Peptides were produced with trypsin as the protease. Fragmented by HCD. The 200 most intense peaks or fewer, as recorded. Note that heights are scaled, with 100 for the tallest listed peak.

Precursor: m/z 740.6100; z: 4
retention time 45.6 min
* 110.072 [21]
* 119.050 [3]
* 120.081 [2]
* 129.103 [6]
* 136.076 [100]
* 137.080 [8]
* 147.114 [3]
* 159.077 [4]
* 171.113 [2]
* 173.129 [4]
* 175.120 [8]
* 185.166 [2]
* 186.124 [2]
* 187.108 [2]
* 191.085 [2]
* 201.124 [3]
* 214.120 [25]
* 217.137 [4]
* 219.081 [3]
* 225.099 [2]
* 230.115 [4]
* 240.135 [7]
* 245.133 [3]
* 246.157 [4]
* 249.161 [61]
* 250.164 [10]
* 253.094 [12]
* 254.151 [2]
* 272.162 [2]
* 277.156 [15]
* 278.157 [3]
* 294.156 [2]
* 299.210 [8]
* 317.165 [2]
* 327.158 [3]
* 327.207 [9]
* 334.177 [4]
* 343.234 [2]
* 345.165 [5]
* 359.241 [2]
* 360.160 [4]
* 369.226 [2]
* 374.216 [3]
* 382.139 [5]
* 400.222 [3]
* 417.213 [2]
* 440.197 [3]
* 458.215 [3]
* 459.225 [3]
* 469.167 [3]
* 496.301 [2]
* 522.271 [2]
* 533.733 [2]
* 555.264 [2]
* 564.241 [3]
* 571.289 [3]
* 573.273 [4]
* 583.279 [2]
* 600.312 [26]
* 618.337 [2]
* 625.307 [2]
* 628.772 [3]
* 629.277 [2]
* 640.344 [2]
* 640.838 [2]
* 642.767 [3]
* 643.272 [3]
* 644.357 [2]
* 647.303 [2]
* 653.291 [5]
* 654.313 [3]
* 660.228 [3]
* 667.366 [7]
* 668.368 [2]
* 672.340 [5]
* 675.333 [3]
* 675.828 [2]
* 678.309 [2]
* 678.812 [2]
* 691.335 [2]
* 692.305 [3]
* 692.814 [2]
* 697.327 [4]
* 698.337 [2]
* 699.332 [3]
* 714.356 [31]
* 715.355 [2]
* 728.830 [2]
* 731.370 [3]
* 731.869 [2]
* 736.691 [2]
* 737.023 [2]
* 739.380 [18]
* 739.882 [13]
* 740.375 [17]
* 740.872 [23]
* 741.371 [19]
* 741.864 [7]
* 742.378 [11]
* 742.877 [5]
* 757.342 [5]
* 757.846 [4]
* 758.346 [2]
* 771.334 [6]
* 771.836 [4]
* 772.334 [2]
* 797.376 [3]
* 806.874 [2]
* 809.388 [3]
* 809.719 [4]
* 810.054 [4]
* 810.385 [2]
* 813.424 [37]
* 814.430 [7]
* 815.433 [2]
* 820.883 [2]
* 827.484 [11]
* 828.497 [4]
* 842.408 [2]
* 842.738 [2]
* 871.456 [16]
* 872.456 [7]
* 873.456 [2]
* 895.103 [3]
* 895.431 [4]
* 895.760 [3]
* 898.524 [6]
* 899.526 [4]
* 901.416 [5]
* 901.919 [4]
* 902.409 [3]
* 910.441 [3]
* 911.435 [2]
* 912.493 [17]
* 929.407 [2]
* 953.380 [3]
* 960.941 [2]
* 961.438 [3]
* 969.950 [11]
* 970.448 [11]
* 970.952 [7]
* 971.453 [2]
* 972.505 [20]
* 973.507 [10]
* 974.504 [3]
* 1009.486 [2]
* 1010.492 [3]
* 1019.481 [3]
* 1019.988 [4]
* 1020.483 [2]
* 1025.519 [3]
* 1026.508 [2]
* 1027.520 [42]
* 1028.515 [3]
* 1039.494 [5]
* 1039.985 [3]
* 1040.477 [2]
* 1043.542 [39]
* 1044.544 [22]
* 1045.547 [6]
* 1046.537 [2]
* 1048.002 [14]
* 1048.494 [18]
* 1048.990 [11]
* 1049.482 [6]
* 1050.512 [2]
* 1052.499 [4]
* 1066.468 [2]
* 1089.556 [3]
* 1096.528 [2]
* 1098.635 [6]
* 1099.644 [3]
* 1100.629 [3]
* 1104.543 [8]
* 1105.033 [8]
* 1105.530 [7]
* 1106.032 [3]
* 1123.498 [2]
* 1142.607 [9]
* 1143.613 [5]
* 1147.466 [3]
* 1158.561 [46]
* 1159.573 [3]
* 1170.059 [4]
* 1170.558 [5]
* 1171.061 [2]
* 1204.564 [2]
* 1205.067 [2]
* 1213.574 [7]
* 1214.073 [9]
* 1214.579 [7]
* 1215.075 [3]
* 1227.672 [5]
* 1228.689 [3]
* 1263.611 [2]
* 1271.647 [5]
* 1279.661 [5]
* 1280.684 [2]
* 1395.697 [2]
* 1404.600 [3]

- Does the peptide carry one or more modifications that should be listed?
  No, there is none to report.

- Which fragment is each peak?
  175.120 is y1 +R, 246.157 is y2 +A, 359.241 is y3 +L, 496.301 is y4 +H, 667.366 is y6 +GN, 871.456 is y8 +GF, 972.505 is y9 +T, 1043.542 is y10 +A, 522.271 is y10²⁺, 1142.607 is y11 +V, 1279.661 is y12 +H, 640.344 is y12²⁺, 901.416 is y16²⁺, 969.950 is y17²⁺ +H, 1019.481 is y18²⁺ +V, 1048.002 is y19²⁺ +G, 1104.543 is y20²⁺ +I, 736.691 is y20³⁺, 1170.059 is y21²⁺ +M, 1213.574 is y22²⁺ +S, 809.388 is y22³⁺, 842.408 is y23³⁺ +V, 895.103 is y25³⁺ +GT, 277.156 is b2 +YL, 334.177 is b3 +G, 1026.508 is y10-NH3, 960.941 is y17-H2O²⁺, 961.438 is y17-NH3²⁺, 1204.564 is y22-H2O²⁺, 417.213 is b4-H2O, 249.161 is a2, 159.077 is internal GT, 171.113 is internal LG, 173.129 is internal TV-CO, 187.108 is internal VS, 191.085 is internal SM-CO, 201.124 is internal TV, 217.137 is internal MI-CO, 219.081 is internal SM, 225.099 is internal DH-CO, 230.115 is internal ATG, 245.133 is internal MI, 253.094 is internal DH, 254.151 is internal LGT-H2O, 272.162 is internal LGT, 294.156 is internal GVH, 110.072 is immonium H, 120.081 is immonium F, 136.076 is immonium Y, 137.080 is immonium Y 13C, 250.164 is a2 13C, 278.157 is b2 13C, 668.368 is y6 13C, 737.023 is y20³⁺ 13C, 809.719 is y22³⁺ 13C, 810.054 is y22³⁺ 13C2, 810.385 is y22³⁺ 13C3, 842.738 is y23³⁺ 13C, 872.456 is y8 13C, 873.456 is y8 13C2, 895.431 is y25³⁺ 13C, 895.760 is y25³⁺ 13C2, 901.919 is y16²⁺ 13C, 970.448 is y17²⁺ 13C, 970.952 is y17²⁺ 13C2, 971.453 is y17²⁺ 13C3, 973.507 is y9 13C, 974.504 is y9 13C2, 1019.988 is y18²⁺ 13C, 1020.483 is y18²⁺ 13C2, 1044.544 is y10 13C, 1045.547 is y10 13C2, 1048.494 is y19²⁺ 13C, 1048.990 is y19²⁺ 13C2, 1143.613 is y11 13C, 1170.558 is y21²⁺ 13C, 1171.061 is y21²⁺ 13C2, 1205.067 is y22-H2O²⁺ 13C, 1214.073 is y22²⁺ 13C, 1214.579 is y22²⁺ 13C2, 1215.075 is y22²⁺ 13C3

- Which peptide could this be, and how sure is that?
  YLGTVSMIGVHYEDDHVATGFGNHLAR
Certainty: 0.99

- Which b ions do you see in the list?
  b2 and b3.

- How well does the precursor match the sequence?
  Against the calculated m/z of 740.6093, the error is +0.9 ppm.

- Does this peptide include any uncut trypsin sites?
  The peptide contains none.

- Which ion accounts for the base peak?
  m/z 136.076, ion immonium Y, the immonium ion of tyrosine.